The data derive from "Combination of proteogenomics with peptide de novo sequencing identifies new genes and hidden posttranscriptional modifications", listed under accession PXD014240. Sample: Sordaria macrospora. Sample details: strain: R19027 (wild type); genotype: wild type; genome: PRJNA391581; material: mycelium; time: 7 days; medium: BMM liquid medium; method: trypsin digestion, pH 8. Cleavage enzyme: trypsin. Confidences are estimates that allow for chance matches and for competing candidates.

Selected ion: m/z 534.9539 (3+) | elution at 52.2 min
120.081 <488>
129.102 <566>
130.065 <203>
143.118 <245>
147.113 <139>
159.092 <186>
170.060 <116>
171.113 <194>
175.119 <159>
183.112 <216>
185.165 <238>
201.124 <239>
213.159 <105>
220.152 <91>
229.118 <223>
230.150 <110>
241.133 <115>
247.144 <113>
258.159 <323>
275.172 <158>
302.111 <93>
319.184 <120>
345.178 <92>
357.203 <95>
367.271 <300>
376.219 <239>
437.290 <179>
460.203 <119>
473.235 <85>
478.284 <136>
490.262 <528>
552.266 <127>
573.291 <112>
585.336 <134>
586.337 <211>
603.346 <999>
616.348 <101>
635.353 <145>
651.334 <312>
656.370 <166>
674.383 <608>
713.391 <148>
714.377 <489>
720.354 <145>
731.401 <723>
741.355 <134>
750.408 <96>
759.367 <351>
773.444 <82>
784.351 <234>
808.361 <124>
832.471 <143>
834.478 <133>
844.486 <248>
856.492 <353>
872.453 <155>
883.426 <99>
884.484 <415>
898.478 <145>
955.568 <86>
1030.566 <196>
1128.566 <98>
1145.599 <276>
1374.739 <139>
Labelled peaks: y(1) +K 147.113; y(3) +GA 275.172; y(4) +T 376.219; y(5) +N 490.262; y(6) +I 603.346; y(7) +Q 731.401; y(8) +L 844.486; y(9) +W 1030.566; y(10) +D 1145.599; y(12) +TK 1374.739; b(2) +LD 229.118; b(5) +TKD 573.291; b(6) +W 759.367; b(7) +L 872.453; y(1)-H2O 129.102; y(5)-NH3 473.235; y(6)-H2O 585.336; y(7)-H2O 713.391; y(7)-NH3 714.377; y(7)-H2O++ 357.203; y(10)-NH3 1128.566; b(6)-H2O 741.355; b(13)-NH3++ 720.354; a(2) 201.124; internal-TK 230.150; internal-DW 302.111; internal-DTK 345.178; internal-DTKD 460.203; immonium W 159.092
ID: LDTKDWLQINTGAK (0.99)
PTMs: none
Monoisotopic mass: 1601.8413 Da
Matched intensity: 51%
Backbone bonds with an ion: 10 of 13
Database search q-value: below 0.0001
Protein match: Uncharacterized protein (SMACR_01567, A0A8S9A1I9)
Species: Sordaria macrospora
Measured neutral mass: 1601.840 Da